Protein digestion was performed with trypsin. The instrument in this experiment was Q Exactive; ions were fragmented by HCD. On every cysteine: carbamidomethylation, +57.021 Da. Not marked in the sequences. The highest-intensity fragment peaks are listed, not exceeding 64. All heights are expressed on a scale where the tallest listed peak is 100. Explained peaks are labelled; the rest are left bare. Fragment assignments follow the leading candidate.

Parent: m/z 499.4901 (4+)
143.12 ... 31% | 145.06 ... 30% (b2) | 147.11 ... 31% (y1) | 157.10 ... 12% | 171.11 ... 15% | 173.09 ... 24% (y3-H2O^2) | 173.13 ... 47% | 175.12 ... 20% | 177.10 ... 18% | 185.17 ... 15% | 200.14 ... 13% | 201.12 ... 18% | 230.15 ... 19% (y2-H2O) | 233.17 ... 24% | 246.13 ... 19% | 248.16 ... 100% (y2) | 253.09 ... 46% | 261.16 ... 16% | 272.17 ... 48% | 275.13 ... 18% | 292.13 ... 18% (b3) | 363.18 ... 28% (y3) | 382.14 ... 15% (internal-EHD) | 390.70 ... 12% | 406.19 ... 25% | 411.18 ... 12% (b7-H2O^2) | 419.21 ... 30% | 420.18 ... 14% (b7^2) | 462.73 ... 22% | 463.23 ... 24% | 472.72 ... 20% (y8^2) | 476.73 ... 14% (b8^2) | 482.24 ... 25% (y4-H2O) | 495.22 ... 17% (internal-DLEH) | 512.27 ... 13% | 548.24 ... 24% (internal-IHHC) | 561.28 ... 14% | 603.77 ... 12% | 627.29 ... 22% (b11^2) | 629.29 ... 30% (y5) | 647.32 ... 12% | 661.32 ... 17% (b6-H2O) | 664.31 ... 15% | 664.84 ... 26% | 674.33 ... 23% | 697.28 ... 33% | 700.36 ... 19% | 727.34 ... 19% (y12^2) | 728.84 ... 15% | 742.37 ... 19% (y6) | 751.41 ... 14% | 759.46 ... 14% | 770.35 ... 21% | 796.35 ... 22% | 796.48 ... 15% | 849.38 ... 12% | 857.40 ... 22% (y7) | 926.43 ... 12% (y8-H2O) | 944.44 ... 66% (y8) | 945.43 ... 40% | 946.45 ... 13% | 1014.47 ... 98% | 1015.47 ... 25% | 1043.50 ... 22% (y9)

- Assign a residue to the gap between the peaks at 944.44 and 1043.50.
  The step is 99.06; valine (V) has residue mass 99.07 and matches it.

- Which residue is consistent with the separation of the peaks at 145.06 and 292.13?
  A gap of 147.07 fits phenylalanine (F), residue mass 147.07.

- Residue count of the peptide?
  It contains 17 residues.

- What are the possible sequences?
  SGFIHHCLVSDLEHDTK - 99%

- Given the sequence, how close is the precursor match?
  Error in ppm: -0.2 (calculated m/z 499.4902).

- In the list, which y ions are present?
  y1, y2, y3, y5, y6, y7, y8, y9 and y12.

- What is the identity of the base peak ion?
  m/z 248.16 = y2; the last 2 residues (TK), charge 1+.

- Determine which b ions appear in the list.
  b2, b3, b7, b8 and b11.